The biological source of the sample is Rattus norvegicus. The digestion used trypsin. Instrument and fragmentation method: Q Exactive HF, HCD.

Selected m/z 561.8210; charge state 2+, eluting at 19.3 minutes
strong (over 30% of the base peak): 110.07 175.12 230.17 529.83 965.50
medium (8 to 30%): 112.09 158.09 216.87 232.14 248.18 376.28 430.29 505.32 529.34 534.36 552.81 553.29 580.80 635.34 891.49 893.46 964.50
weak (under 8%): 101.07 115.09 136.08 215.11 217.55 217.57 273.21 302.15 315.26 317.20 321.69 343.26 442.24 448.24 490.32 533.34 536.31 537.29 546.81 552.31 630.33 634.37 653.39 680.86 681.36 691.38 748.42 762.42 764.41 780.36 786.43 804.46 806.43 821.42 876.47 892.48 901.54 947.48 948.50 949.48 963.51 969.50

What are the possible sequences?
(+229.16)-SSISSISGR, probability 99%

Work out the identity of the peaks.
175.12 y1 +R, 232.14 y2 +G, 806.43 y8, 317.20 b1 +(+229.16)-S, 691.38 b5, 804.46 b6 +I, 891.49 b7 +S, 158.09 y1-NH3, 215.11 y2-NH3, 302.15 y3-NH3, 552.81 prec-H2O 2+, 112.09 imm R-NH3, 230.17 tag ion

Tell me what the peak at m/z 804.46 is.
The peak at m/z 804.46 is the ion b6, which here means the first 6 residues (SSISSI), charge 1+.

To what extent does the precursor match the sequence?
The m/z calculates to 561.8194, so the error is +2.8 ppm.

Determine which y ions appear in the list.
y1, y2 and y8.

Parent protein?
Pleckstrin homology-like domain, family B, member 2 (Phldb2, D4A779), residues 410 to 418; number of other genes with the same peptide: 1.